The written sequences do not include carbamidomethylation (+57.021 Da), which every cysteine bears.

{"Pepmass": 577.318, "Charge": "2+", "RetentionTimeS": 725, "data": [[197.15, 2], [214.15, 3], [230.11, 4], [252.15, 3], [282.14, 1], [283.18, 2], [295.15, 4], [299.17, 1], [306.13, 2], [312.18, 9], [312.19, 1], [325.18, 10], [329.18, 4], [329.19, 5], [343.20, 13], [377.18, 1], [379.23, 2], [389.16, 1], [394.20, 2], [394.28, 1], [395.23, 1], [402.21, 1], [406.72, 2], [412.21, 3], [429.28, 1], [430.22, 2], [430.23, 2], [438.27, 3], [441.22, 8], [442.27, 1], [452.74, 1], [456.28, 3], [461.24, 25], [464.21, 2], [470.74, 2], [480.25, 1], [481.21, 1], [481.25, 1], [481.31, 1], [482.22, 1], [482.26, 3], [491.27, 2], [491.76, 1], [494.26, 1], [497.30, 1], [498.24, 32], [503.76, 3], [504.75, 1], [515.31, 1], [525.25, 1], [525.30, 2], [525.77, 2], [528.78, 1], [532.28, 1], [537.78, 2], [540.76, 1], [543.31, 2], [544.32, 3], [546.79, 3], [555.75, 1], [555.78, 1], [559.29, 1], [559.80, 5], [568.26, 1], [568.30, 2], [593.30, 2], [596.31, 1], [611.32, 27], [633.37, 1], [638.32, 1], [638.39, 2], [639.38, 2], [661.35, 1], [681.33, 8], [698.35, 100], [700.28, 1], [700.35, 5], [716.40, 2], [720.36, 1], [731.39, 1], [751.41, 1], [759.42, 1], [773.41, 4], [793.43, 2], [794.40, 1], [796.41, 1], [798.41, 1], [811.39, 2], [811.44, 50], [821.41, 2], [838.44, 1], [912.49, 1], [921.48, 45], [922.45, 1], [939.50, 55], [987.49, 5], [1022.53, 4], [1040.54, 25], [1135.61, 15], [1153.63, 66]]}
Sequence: LTQLSLGEHR
Match probability: 0.60
Also possible: LTQISLGEHR (prob. 0.35)
Fragment ions under the best match: internal TQ (230.11) | y2-NH3 (295.15) | y2 (312.18) | b3-H2O (325.18) | b3 (343.20) | internal TQLS (430.23) | b4-H2O (438.27) | y3 (441.22) | b4 (456.28) | y8-H2O^2+ (461.24) | y4-NH3 (481.21) | y4 (498.24) | a5 (515.31) | b5-H2O (525.30) | b5 (543.31) | y5 (611.32) | b6-H2O (638.39) | y6-NH3 (681.33) | y6 (698.35) | y7-H2O (793.43) | y7-NH3 (794.40) | y7 (811.44) | y8-H2O (921.48) | y8 (939.50) | y9-H2O (1022.53) | y9 (1040.54) | precursor (1153.63)

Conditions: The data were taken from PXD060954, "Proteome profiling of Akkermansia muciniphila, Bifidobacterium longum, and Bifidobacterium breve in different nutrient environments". organism=Akkermansia muciniphila ATCC BAA-835. Experimental condition: strain: ATCC BAA-835; treatment: monoculture; medium: BHI base medium; material: cell pellet; time: 24 h. The enzyme used for digestion was trypsin. Instrument: timsTOF Pro.